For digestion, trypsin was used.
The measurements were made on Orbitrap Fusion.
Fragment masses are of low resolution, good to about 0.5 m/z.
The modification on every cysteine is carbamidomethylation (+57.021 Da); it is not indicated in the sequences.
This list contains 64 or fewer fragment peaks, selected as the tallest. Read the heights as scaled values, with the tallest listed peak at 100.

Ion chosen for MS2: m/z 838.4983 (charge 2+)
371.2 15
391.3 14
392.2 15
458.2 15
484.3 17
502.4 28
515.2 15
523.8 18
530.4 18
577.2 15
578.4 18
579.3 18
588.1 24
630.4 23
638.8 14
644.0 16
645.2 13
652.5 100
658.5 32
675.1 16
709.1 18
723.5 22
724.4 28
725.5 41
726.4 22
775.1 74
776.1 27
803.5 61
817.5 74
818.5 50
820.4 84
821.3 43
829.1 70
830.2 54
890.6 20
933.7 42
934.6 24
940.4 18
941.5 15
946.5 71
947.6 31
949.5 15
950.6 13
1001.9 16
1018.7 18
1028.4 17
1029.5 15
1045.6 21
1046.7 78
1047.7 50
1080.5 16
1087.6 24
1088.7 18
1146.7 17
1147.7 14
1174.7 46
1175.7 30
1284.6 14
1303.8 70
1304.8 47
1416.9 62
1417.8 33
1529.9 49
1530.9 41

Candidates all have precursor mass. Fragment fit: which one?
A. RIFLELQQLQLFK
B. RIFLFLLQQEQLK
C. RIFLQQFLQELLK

Option: C; peptide: RIFLQQFLQELLK.

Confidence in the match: 99%
Assignments: 484.3 -> y4-18 | 502.4 -> y4 | 530.4 -> b4 | 588.1 -> b9^2 | 630.4 -> y5 or a5 | 652.5 -> b10^2 | 658.5 -> b5 | 709.1 -> b11^2 | 890.6 -> y7 | 933.7 -> b7 | 934.6 -> b7 M+1 | 1018.7 -> y8 | 1046.7 -> b8 | 1047.7 -> b8 M+1 | 1146.7 -> y9 | 1147.7 -> y9 M+1 | 1174.7 -> b9 | 1175.7 -> b9 M+1 | 1303.8 -> b10 | 1304.8 -> b10 M+1 | 1416.9 -> b11 | 1417.8 -> b11 M+1 | 1529.9 -> b12 | 1530.9 -> b12 M+1